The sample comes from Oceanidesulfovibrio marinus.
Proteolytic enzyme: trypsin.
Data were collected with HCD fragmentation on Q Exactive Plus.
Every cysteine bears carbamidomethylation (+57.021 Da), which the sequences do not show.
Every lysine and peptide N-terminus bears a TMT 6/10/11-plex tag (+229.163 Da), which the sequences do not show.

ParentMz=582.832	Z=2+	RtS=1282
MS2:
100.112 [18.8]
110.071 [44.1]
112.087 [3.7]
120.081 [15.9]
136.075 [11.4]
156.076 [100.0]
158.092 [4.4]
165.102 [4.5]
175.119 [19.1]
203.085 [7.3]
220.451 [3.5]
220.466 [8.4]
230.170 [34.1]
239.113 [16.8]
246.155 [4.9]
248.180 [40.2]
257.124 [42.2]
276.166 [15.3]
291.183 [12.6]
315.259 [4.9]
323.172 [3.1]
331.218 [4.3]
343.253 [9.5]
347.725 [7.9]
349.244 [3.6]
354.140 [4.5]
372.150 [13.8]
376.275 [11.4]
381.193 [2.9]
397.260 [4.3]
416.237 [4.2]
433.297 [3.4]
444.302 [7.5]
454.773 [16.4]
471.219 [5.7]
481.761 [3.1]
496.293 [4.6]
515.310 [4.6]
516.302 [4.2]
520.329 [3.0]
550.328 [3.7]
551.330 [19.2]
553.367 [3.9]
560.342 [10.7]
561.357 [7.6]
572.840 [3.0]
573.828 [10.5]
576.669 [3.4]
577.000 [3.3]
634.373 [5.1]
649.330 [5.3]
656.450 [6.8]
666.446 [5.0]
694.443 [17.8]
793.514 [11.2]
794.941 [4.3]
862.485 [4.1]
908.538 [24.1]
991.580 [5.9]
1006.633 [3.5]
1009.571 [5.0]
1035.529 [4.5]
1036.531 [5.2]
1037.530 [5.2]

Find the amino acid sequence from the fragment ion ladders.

A precursor at m/z 582.832 with charge 2+ means a neutral mass of 1163.649 Da.

y-ion series, C-terminus onward, starting at 19.018 (water plus a proton):
y1 156.076: +137.058 = H
y2 257.124: +101.048 = T
y3 372.150: +115.026 = D
y4 471.219: +99.069 = V
Delta (MH+ - last y): 693.44 = residues left unassigned

b-ion ladder, read starting at the N-terminus, from a single proton (1.007):
b1 343.253: +342.246 = L/I with the terminal +229.16
b2 444.302: +101.049 = T
b4 694.443: +250.141 = a gap that fits H + L/I (order open)
b5 793.514: +99.071 = V
b6 908.538: +115.024 = D
Remaining mass between the last b ion and MH+ - H2O: 238.11 = a gap that fits H + T (order open)

That gives LT<gap 250.141>VDTH; these steps do not settle the rest. Leu and Ile weigh the same, so both are written L.

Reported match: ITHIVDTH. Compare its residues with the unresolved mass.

250.141 = HI (calculated 250.143)
Calculated mass 1163.650 Da; observed 1163.649 Da.

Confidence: 0.99
Interpreted peaks: 156.076 -> y1 | 257.124 -> y2 | 372.150 -> y3 | 471.219 -> y4 | 343.253 -> b1 | 444.302 -> b2 | 694.443 -> b4 | 347.725 -> b4^2+ | 793.514 -> b5 | 397.260 -> b5^2+ | 908.538 -> b6 | 454.773 -> b6^2+ | 239.113 -> y2-H2O | 354.140 -> y3-H2O | 991.580 -> b7-H2O | 496.293 -> b7-H2O^2+ | 315.259 -> a1 | 553.367 -> a3 | 666.446 -> a4 | 573.828 -> precursor-H2O^2+ | 110.071 -> imm. H | 230.170 -> tag ion